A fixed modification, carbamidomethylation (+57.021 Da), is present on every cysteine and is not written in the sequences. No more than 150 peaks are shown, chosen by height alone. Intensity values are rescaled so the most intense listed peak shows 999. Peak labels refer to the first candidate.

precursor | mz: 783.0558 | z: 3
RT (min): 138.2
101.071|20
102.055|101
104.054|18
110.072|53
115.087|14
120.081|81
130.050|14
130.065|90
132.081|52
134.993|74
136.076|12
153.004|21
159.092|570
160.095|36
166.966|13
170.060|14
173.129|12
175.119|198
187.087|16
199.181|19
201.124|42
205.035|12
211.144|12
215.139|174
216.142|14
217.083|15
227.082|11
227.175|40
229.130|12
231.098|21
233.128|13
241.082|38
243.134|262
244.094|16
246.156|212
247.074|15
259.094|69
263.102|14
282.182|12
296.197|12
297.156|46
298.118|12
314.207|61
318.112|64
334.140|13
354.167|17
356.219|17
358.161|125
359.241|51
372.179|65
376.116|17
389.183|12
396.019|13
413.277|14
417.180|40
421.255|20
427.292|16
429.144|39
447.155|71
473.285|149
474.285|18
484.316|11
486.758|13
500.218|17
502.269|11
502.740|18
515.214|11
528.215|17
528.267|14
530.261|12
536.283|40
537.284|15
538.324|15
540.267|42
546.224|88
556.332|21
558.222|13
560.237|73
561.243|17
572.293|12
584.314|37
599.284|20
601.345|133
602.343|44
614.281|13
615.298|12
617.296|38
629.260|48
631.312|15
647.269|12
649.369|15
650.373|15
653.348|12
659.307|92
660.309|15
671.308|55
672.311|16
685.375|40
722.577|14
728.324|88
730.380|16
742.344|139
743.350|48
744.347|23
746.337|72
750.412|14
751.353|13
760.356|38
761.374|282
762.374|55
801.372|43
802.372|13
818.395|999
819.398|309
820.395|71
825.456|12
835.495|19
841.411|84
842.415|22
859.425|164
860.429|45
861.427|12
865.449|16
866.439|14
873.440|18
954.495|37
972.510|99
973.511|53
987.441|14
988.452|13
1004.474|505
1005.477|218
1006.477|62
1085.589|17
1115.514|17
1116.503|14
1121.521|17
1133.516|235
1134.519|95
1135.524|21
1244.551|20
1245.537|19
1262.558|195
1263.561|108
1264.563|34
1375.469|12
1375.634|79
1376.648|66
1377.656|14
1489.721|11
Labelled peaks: 101.07 = imm Q, 102.06 = imm E, 104.05 = imm M, 159.09 = imm W, 160.10 = imm W isotope, 173.13 = int(SL-28), 175.12 = y(1), 199.18 = int(LI-28), 201.12 = int(SL), 215.14 = a(2), 216.14 = a(2) isotope, 227.18 = int(LI), 229.13 = y(2)-17, 231.10 = int(EE-28), 241.08 = int(EE-18), 243.13 = b(2), 246.16 = y(2), 247.07 = int(DM), 259.09 = int(EE), 296.20 = int(SLI-18), 314.21 = int(SLI), 318.11 = int(DMA), 354.17 = int(LEE-18), 356.22 = int(ILE), 358.16 = b(3), 359.24 = y(3), 372.18 = int(LEE), 376.12 = int(EDM), 389.18 = int(MAVS), 413.28 = int(VSLI), 417.18 = int(DMAV), 427.29 = int(SLIL), 447.16 = int(EDMA), 473.29 = y(4), 474.29 = y(4) isotope, 502.74 = y(8)^2+, 560.24 = b(5), 561.24 = b(5) isotope, 584.31 = y(5)-17, 601.35 = y(5), 602.34 = y(5) isotope, 631.31 = a(6), 659.31 = b(6), 660.31 = b(6) isotope, 728.32 = b(7)-18, 746.34 = b(7), 761.37 = y(6), 762.37 = y(6) isotope, 801.37 = y(7)-17, 802.37 = y(7)-17 isotope, 818.40 = y(7), 819.40 = y(7) isotope, 820.40 = y(7) 2nd isotope, 841.41 = b(8)-18, 842.42 = b(8)-18 isotope, 859.43 = b(8), 860.43 = b(8) isotope, 861.43 = b(8) 2nd isotope, 954.50 = b(9)-18, 972.51 = b(9), 973.51 = b(9) isotope, 987.44 = y(8)-17, 988.45 = y(8)-17 isotope, 1004.47 = y(8), 1005.48 = y(8) isotope, 1006.48 = y(8) 2nd isotope, 1085.59 = b(10), 1115.51 = y(9)-18, 1133.52 = y(9), 1134.52 = y(9) isotope, 1135.52 = y(9) 2nd isotope, 1244.55 = y(10)-18, 1245.54 = y(10)-17, 1262.56 = y(10), 1263.56 = y(10) isotope, 1264.56 = y(10) 2nd isotope, 1375.63 = y(11), 1376.65 = y(11) isotope, 1377.66 = y(11) 2nd isotope
Call: IEDMAVSLILEEWGCQNLAR, 99%
Theoretical neutral mass: 2346.1348 Da
Mass error: +4.6 ppm
Bonds covered: 17 of 19
Observed mass: 2346.146 Da

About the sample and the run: Sample: Homo sapiens. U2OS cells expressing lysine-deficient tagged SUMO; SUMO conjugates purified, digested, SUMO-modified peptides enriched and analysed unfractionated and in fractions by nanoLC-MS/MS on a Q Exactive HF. Sample conditions: strain: U2OS; material: cells; method: Q Exactive HF. Cleaved with trypsin. Fragmentation mode: HCD.